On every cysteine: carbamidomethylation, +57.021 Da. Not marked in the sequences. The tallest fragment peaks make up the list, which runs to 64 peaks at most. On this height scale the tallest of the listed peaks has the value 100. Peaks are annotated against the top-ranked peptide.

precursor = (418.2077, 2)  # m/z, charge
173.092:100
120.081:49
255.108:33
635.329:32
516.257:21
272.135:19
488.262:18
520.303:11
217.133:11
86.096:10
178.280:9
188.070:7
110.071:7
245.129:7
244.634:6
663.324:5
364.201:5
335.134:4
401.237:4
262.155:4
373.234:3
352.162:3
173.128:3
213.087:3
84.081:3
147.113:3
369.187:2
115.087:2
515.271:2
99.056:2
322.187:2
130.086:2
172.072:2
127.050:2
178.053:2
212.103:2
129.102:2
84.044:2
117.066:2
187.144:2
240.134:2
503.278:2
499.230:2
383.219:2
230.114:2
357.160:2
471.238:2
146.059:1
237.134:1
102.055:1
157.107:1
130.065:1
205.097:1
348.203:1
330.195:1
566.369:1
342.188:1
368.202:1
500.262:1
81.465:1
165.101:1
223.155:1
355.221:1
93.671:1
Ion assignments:
y_2 +PG	173.092
b_2 +DR	272.135
b_3 +P	369.187
b_4 +F	516.257
b_5 +F	663.324
b_2-NH3	255.108
b_3-NH3	352.162
b_4-NH3	499.230
a_4	488.262
a_5	635.329
int. PF-CO	217.133
int. PF	245.129
F immonium	120.081
Likeliest peptide: DRPFFPG
Probability correct: 75%

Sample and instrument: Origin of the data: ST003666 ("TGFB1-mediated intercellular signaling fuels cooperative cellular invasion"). Taxonomy: Homo sapiens. Recorded for this sample: material: conditioned medium; strain: leader subpopulation. The sample was digested using trypsin. Setup: Thermo Orbitrap Fusion Lumos Tribrid, HCD.